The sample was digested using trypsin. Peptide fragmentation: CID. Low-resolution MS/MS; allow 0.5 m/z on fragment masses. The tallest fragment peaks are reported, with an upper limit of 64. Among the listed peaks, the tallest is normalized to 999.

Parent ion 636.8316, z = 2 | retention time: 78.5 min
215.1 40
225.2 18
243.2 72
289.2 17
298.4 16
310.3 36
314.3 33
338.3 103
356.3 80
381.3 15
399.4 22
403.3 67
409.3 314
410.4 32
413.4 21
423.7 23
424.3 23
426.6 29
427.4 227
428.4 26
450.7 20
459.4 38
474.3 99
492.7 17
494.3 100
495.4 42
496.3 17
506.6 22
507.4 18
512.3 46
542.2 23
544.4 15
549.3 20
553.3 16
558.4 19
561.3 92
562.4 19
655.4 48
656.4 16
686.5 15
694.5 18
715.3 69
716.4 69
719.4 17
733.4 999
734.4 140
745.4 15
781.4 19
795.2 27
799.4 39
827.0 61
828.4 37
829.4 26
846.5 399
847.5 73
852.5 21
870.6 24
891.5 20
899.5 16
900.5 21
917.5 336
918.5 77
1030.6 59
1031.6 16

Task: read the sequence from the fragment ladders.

The 2+ precursor at m/z 636.8316 corresponds to a neutral mass of 1271.649 Da.

Stepping through the y ions from the C-terminus, beginning from water plus a proton (19.018):
y2 289.2: +270.2 = a gap, perhaps N + R
y3 403.3: +114.1 = N
y4 474.3: +71.0 = A
y5 561.3: +87.0 = S
y7 733.4: +172.1 = a gap, perhaps A + T, or D + G
y8 846.5: +113.1 = L/I
y9 917.5: +71.0 = A
y10 1030.6: +113.1 = L/I
Final y -> MH+: 242.1 = a gap, perhaps E + L/I, or K/Q + N

b series (read from the N-terminus; start 1.007, a proton):
b2 243.2: +242.2 = a gap, perhaps E + L/I, or K/Q + N
b3 356.3: +113.1 = L/I
b4 427.4: +71.1 = A
b6 655.4: +228.0 = a gap, perhaps D + L/I, or E + V, or M + P, or N + N
b8 799.4: +144.0 = a gap, perhaps G + S
b9 870.6: +71.2 = A
Delta mass, final b ion to full peptide (MH+ minus water): 384.0 = a gap (residues unknown)

Between the cleavages of b 655.4 and y 733.4, by the precursor mass: 115.1 = D
Between the cleavages of b 655.4 and y 561.3, by the precursor mass: 57.0 = G

So far the sequence reads [242.2 Da]LALDGSAN[270.2 Da], with masses in place of the unread parts. Leu and Ile weigh the same, so both are written L.

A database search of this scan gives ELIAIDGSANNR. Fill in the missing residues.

- EL: calculated 242.127, observed 242.2
- NR: calculated 270.144, observed 270.2
Calculated mass 1271.647 Da; observed 1271.649 Da.

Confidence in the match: very high
Fragment matches: 215.1 = a2, 243.2 = b2, 289.2 = y2, 338.3 = b3-H2O, 356.3 = b3, 399.4 = a4, 403.3 = y3, 409.3 = b4-H2O, 410.4 = b4-H2O isotope, 427.4 = b4, 428.4 = b4 isotope, 459.4 = y9 2+, 474.3 = y4, 512.3 = a5, 561.3 = y5, 562.4 = y5 isotope, 655.4 = b6, 656.4 = b6 isotope, 715.3 = y7-H2O, 716.4 = y7-NH3, 733.4 = y7, 734.4 = y7 isotope, 799.4 = b8, 828.4 = y8-H2O, 846.5 = y8, 847.5 = y8 isotope, 852.5 = b9-H2O, 870.6 = b9, 900.5 = y9-NH3, 917.5 = y9, 918.5 = y9 isotope, 1030.6 = y10, 1031.6 = y10 isotope